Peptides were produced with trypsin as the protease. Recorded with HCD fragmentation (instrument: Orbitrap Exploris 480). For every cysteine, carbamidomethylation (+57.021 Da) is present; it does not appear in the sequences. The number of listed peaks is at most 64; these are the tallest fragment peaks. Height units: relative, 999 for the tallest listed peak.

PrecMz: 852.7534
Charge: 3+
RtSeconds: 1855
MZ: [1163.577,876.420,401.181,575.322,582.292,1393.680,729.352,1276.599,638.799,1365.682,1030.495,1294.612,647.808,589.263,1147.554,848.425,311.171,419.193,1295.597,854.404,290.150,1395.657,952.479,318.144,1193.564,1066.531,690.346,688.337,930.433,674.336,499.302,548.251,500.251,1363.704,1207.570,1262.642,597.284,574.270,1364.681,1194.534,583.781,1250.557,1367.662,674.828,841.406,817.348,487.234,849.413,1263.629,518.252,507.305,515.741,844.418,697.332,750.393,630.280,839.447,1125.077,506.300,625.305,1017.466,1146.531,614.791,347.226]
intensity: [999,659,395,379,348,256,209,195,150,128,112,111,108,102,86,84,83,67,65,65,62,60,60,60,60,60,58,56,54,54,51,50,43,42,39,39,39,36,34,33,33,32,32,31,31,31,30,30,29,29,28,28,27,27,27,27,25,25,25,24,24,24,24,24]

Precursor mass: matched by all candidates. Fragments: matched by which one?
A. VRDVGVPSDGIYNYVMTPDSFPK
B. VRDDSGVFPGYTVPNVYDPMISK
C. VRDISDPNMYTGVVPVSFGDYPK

It is B, VRDDSGVFPGYTVPNVYDPMISK. Looking at matched b and y ions, we get 1 for A, 21 for B and 1 for C.

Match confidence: 99%
Peak labels: internal-VPN 311.17; internal-PGY 318.14; y3 347.23; internal-PGYT 419.19; b9(2+) 487.23; b10(2+) 515.74; y5 575.32; y10(2+) 582.29; internal-PNVYD 589.26; b11(2+) 597.28; b6 630.28; b12-18(2+) 638.80; b12(2+) 647.81; b13-18(2+) 688.34; y6 690.35; b13(2+) 697.33; b7 729.35; a8 848.43; b8 876.42; y8 952.48; b10 1030.50; y9 1066.53; y10-17 1146.53; y10 1163.58; b11 1193.56; y11 1262.64; b12-18 1276.60; b12 1294.61; y12 1363.70; a13 1365.68; b13 1393.68